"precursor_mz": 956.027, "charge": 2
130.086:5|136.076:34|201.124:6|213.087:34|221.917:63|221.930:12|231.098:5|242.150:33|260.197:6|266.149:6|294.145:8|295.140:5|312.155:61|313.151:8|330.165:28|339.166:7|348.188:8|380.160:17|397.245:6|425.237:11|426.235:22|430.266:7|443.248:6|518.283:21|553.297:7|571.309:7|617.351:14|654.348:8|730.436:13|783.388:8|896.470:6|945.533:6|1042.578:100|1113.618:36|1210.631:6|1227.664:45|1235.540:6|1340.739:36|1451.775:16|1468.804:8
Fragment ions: 260.20 y2 +LK | 518.28 y4 +EE | 617.35 y5 +V | 730.44 y6 +L | 945.53 y8 +SQ | 1042.58 y9 +P | 1113.62 y10 +A | 1227.66 y11 +N | 1340.74 y12 +L | 1468.80 y13 +Q | 231.10 b2 +ET | 330.17 b3 +V | 443.25 b4 +L | 571.31 b5 +Q | 130.09 y1-NH3 | 1210.63 y11-NH3 | 1451.78 y13-NH3 | 213.09 b2-H2O | 312.16 b3-H2O | 425.24 b4-H2O | 553.30 b5-H2O | 201.12 int. TV | 242.15 int. LQ | 295.14 int. PSQ-H2O | 313.15 int. PSQ | 426.24 int. PSQL | 654.35 int. PSQLVE
Top candidate: ETVLQLNAPSQLVEELK [firm, 99%]
Formula: C84H143N21O29 | Matched intensity: 75% | Cleavages seen: 12 of 16 | Organism: Cajanus cajan | Neutral mass: 1910.039 Da | Order not shown by the fragments: E1-T2, S10-Q11, L16-K17

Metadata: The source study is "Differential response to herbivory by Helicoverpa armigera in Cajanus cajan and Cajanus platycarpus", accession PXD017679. The sample is from Cajanus cajan. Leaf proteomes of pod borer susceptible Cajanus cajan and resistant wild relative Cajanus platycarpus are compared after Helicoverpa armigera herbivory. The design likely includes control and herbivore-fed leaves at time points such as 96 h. Leaf protein extraction, FASP digestion with trypsin, C18 stage-tip cleanup, LC-MS/MS on Q Exactive HF. Sample conditions: material: leaf. The digesting enzyme was trypsin. Acquired on Q Exactive HF.